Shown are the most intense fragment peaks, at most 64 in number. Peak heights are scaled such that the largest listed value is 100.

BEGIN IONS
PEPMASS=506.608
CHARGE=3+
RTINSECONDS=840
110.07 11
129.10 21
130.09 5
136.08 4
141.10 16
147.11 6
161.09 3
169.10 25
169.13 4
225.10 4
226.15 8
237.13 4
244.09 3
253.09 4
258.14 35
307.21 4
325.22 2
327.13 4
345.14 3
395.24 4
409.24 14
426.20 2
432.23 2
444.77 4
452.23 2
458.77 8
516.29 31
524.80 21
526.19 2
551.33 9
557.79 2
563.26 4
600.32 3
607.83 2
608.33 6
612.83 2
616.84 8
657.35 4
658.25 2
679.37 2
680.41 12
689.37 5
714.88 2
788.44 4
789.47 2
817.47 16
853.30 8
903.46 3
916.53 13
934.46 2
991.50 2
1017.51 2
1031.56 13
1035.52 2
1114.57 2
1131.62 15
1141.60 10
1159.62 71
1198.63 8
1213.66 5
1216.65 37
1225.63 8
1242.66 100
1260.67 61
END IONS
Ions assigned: 161.09 [y2]; 258.14 [y3]; 226.15 [b2]; 325.22 [b3]; 680.41 [b6]; 817.47 [b7]; 409.24 [b7++]; 916.53 [b8]; 458.77 [b8++]; 1031.56 [b9]; 516.29 [b9++]; 1159.62 [b10]; 1260.67 [b11]; 679.37 [b12++]; 714.88 [b13++]; 307.21 [b3-H2O]; 1141.60 [b10-H2O]; 1242.66 [b11-H2O]; 789.47 [a7]; 1131.62 [a10]; 141.10 [int PA-CO]; 169.10 [int PA]; 237.13 [int VH]; 244.09 [int DQ]; 327.13 [int DQT-H2O]; 345.14 [int DQT]; 689.37 [int PVQQVH]
Possible identities:
#1 KPVQQVHVDQTPAA | very strong
Mods: none
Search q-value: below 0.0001
Taxon: Sordaria macrospora
Peptide ends: one end was not made by the enzyme

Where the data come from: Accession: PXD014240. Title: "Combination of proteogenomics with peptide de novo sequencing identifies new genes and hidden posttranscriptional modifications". The biological material was derived from Sordaria macrospora. Sample details: strain: R19027 (wild type); genotype: wild type; genome: PRJNA391581; material: mycelium; time: 7 days; medium: BMM liquid medium; method: trypsin digestion, pH 8. The proteins had been digested by trypsin.